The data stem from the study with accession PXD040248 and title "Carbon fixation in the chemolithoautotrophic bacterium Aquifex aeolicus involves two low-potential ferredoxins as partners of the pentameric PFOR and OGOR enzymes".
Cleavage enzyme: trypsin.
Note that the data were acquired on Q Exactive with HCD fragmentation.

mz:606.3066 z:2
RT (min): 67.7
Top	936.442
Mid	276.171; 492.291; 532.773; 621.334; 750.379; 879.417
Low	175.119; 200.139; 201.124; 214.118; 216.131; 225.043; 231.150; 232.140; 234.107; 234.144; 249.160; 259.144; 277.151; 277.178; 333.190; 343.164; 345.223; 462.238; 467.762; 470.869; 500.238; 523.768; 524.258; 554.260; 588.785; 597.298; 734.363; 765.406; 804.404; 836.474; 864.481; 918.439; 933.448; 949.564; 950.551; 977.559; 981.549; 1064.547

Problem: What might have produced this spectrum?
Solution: FKGEEEFLGR
Confidence: confident
Other possibilities: n/a

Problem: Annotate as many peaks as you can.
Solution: {"y1": 175.119, "y2": 232.140, "y3": 345.223, "y4": 492.291, "y5": 621.334, "y6": 750.379, "y7": 879.417, "y8": 936.442, "y9": 1064.547, "y9(2+)": 532.773, "b2": 276.171, "b3": 333.190, "b4": 462.238, "y8-18": 918.439, "y9-18(2+)": 523.768, "y9-17(2+)": 524.258, "b2-17": 259.144, "parent-18(2+)": 597.298}

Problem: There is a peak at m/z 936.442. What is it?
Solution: The identity of the m/z 936.442 peak is y8: the last 8 residues (GEEEFLGR), charge 1+.

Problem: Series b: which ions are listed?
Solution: b2, b3 and b4.

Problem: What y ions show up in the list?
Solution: y1, y2, y3, y4, y5, y6, y7, y8 and y9.